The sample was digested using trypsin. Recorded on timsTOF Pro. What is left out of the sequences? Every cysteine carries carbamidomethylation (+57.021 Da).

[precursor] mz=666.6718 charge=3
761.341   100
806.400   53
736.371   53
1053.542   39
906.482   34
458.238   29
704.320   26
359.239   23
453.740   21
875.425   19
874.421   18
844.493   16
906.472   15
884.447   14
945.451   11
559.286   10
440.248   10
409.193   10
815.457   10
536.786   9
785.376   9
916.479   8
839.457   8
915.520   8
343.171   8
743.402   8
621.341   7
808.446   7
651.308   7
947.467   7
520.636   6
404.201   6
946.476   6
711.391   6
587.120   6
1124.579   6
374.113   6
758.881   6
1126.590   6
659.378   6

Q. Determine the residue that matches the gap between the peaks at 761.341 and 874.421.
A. gap=113.080; residue=leucine or isoleucine (L/I); residue mass=113.084

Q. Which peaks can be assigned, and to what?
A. {"359.24": "y3 +LAR", "704.32": "y6 +DDD", "761.34": "y7 +G", "874.42": "y8 +L", "945.45": "y9 +A", "409.19": "b3 +RHD", "621.34": "b5 +LV", "736.37": "b6 +D", "906.48": "b8 +AV", "453.74": "b8++", "1053.54": "b9 +F", "1124.58": "b10 +A", "875.43": "y8 isotope"}

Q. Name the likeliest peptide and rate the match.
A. RHDLVDAVFALGDDDLAR
Assignment confidence: near certain

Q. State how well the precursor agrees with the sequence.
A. The expected m/z is 666.6728, making the error -1.5 ppm.

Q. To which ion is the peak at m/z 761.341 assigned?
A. Assignment for m/z 761.341: y7, i.e. the last 7 residues (GDDDLAR), charge 1+.

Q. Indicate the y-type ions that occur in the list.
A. y3, y6, y7, y8 and y9.